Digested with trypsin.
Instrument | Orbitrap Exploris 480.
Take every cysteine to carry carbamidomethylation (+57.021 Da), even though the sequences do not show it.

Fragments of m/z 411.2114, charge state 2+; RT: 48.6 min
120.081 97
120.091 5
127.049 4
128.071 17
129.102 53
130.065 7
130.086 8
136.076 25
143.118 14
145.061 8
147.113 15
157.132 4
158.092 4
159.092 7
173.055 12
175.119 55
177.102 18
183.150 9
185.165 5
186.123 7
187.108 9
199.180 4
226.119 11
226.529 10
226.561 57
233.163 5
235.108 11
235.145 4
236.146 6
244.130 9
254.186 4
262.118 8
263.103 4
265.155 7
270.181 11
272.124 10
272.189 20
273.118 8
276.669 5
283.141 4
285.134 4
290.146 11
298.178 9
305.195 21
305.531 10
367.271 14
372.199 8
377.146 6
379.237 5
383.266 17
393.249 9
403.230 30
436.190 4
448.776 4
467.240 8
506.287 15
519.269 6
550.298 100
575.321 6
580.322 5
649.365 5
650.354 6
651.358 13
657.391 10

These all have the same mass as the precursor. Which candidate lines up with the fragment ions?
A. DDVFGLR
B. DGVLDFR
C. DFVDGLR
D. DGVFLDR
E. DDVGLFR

Answer: D
Tally of matched b and y ions: 1 for A, 5 for B, 2 for C, 7 for D and 1 for E.

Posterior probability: 98%
Peak labels:
175.119: y(1) +R
290.146: y(2) +D
403.230: y(3) +L
550.298: y(4) +F
649.365: y(5) +V
173.055: b(2) +DG
272.124: b(3) +V
158.092: y(1)-17
273.118: y(2)-17
145.061: a(2)
244.130: a(3)
120.081: immonium F